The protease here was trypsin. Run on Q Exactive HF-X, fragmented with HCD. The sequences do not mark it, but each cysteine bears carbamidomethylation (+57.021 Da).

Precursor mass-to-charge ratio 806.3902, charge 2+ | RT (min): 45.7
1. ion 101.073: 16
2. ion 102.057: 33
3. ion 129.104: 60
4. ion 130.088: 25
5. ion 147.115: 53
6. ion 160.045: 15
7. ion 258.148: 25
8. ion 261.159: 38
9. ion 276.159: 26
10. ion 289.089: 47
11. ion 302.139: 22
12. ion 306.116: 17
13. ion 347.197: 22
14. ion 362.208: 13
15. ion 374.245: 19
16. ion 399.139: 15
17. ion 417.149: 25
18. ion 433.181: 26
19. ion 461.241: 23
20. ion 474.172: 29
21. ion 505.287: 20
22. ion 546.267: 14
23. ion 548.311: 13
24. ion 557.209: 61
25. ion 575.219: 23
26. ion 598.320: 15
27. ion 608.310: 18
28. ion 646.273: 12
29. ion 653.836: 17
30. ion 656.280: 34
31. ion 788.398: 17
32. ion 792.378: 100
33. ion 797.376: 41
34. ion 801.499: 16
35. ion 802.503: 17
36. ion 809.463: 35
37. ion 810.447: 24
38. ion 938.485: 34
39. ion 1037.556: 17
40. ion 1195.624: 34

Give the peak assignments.
147.115 (y1 +K); 276.159 (y2 +E); 938.485 (y7); 1037.556 (y8 +V); 1195.624 (y10 +GT); 598.320 (y10(2+)); 160.045 (b1 +[+27.9949]-M); 289.089 (b2 +E); 417.149 (b3 +Q); 474.172 (b4 +G); 575.219 (b5 +T); 129.104 (y1-18); 130.088 (y1-17); 258.148 (y2-18); 792.378 (y6-18); 653.836 (y11-17(2+)); 399.139 (b3-18); 557.209 (b5-18); 656.280 (b6-18); 797.376 (parent-18(2+)); 101.073 (imm. Q); 102.057 (imm. E)

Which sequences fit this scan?
1) [+27.9949]-MEQGTVKWFNSEK (prob. 90%)

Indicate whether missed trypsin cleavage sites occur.
The missed-cleavage count is 1, with no cut after K7.